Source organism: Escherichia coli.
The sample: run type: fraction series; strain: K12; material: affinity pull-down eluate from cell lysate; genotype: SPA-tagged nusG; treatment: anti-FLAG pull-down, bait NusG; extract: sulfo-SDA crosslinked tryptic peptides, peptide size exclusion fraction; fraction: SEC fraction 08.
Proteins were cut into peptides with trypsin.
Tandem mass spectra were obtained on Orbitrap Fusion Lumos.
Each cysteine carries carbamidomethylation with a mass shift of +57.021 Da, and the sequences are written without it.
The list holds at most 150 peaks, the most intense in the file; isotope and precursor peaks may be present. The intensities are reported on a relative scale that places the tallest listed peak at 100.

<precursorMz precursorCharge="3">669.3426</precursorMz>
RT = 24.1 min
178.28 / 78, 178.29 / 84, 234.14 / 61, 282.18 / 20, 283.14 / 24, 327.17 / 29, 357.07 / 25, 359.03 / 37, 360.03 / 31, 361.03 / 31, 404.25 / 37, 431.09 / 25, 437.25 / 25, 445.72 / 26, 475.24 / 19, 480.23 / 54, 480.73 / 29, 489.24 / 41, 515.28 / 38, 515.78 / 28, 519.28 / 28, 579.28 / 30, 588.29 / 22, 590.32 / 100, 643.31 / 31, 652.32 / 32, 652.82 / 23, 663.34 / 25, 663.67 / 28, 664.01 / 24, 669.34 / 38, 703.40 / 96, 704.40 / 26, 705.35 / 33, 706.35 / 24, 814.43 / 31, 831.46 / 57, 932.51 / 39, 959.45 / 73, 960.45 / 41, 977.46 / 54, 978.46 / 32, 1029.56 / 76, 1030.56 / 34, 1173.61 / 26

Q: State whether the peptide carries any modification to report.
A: The answer is no.

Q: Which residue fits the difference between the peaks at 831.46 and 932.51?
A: The match is threonine (T): gap 101.05, residue mass 101.05.

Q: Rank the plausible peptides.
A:
- VSLHMHQGSPTQIADAVSK: 99%

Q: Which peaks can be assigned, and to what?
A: 234.14 -> y(2)+, 282.18 -> b(3)-H2O+, 327.17 -> int PTQ, 404.25 -> y(4)+, 437.25 -> b(4)+, 445.72 -> b(8)++, 480.23 -> b(9)-H2O++, 480.73 -> b(9)-H2O++ isotope, 489.24 -> b(9)++, 515.28 -> y(10)++, 515.78 -> y(10)++ isotope, 519.28 -> y(5)+, 579.28 -> b(11)-H2O++, 588.29 -> b(11)++, 590.32 -> y(6)+, 643.31 -> b(12)-H2O++, 652.32 -> b(12)++, 652.82 -> b(12)++ isotope, 663.34 -> parent-H2O+++, 663.67 -> parent-H2O+++ isotope, 664.01 -> parent-H2O+++ 2nd isotope, 669.34 -> parent+++, 703.40 -> y(7)+, 704.40 -> y(7)+ isotope, 705.35 -> b(6)+, 706.35 -> b(6)+ isotope, 814.43 -> y(8)-NH3+, 831.46 -> y(8)+, 932.51 -> y(9)+, 959.45 -> b(9)-H2O+, 960.45 -> b(9)-H2O+ isotope, 977.46 -> b(9)+, 978.46 -> b(9)+ isotope, 1029.56 -> y(10)+, 1030.56 -> y(10)+ isotope, 1173.61 -> y(12)+

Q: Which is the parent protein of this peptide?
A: HTH-type transcriptional regulator CysB (cysB, P0A9F5), residues 122 to 140.

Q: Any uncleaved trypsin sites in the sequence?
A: Missed cleavages: none.

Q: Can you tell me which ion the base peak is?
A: The peak at m/z 590.32 comes from y(6)+, that is, the last 6 residues (ADAVSK), charge 1+.

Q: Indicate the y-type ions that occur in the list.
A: y2, y4, y5, y6, y7, y8, y9, y10 and y12.